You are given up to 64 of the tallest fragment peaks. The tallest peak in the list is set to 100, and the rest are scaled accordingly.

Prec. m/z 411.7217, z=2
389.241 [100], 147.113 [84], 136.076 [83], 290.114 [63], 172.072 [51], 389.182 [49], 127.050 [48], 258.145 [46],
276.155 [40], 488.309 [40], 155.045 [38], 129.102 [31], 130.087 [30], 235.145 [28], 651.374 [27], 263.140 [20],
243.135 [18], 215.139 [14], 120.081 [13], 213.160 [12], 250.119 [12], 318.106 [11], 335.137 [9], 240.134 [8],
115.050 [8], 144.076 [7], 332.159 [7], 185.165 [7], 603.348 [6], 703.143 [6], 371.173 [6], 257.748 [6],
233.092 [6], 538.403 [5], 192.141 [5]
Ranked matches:
- GNYVLEK [confident]
Modifications: none; Elemental formula: C37H59N9O12; Calculated monoisotopic mass: 821.4283 Da; Mass error: +0.6 ppm; Explained intensity: 74%; Cleavages seen: 5 of 6; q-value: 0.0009; Organism: Homo sapiens; Stretches of unproven order: G1-N2
Assigned peaks: 389.24 y3, 147.11 y1, 136.08 immonium Y, 172.07 b2, 258.15 y2-H2O, 276.16 y2, 488.31 y4, 155.05 b2-NH3, 129.10 y1-H2O, 130.09 y1-NH3, 235.15 internal-YV-CO, 651.37 y5, 263.14 internal-YV, 243.14 internal-LE, 215.14 internal-LE-CO, 213.16 internal-VL, 318.11 b3-NH3, 335.14 b3, 144.08 a2, 185.17 internal-VL-CO

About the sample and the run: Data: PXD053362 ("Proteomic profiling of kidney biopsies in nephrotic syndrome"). Biological source: Homo sapiens. Sample details: material: laser-microdissected kidney biopsy tissue (FFPE); clinical group: idiopathic nephrotic syndrome. Enzyme: trypsin. The fragmentation method was HCD, and the measurements were made on Orbitrap Exploris 480.